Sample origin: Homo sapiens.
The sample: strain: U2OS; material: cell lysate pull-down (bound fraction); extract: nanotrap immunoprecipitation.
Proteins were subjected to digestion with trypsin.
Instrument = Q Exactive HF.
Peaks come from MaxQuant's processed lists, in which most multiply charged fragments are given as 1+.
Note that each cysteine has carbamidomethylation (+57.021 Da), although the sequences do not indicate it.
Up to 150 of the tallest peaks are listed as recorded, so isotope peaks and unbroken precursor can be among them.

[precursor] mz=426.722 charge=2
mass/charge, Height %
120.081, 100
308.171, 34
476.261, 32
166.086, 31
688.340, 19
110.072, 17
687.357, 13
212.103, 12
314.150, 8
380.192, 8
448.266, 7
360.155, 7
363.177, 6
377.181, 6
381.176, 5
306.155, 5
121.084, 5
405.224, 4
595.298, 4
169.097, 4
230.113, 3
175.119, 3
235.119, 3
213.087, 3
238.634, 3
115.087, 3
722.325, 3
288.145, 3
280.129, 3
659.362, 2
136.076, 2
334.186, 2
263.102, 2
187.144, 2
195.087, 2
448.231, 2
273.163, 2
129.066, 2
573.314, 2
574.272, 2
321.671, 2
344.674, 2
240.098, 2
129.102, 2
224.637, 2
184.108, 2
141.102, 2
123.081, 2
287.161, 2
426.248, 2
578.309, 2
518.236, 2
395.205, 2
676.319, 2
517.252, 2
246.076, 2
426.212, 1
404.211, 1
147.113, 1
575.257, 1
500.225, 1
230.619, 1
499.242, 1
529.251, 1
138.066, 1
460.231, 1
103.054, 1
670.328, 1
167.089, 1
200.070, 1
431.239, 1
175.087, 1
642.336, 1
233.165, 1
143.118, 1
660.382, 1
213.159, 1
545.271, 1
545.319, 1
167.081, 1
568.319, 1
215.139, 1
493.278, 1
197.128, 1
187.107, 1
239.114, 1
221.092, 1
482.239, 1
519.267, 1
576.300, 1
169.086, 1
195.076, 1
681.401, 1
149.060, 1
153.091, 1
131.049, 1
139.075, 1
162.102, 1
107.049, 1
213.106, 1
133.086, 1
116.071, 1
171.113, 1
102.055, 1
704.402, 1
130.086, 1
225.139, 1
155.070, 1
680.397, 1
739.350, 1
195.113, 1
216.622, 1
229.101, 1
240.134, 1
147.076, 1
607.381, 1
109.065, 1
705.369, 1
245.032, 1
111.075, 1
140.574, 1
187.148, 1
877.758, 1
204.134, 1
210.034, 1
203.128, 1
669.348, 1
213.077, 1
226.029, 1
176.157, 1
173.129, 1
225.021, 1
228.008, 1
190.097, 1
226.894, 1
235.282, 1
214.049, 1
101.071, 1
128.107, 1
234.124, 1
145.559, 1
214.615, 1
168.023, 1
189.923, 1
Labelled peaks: y1 +F 166.09 | y2 +N 280.13 | y3 +P 377.18 | y5 +PA 545.27 | y7 +GH 739.35 | b2 +IG 171.11 | b3 +H 308.17 | b4 +P 405.22 | b5 +A 476.26 | b5^2 238.63 | b6 +P 573.31 | b6^2 287.16 | b7 +N 687.36 | y2-17 263.10 | y3-17 360.16 | y7-17 722.33 | b7-18 669.35 | b7-17 670.33 | a2 143.12 | a5 448.27 | a6 545.32 | a7 659.36 | int(PA-28) 141.10 | int(PA) 169.10 | int(PN-28) 184.11 | int(GH) 195.09 | int(PN) 212.10 | int(HP) 235.12 | int(HPA) 306.16 | int(GHPA) 363.18 | int(PAPN) 380.19 | imm H 110.07 | imm F 120.08 | imm H+i 111.08 | imm F+i 121.08 | y1+i 167.09 | int(PN)+i 213.11
Candidate peptides: {"IGHPAPNF": 0.95}
Formula: C40H57N11O10 | Calculated monoisotopic mass: 851.4290 Da | Bonds covered: 7 of 7 | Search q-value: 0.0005 | Precursor neutral mass: 851.429 Da | Order taken from the database: none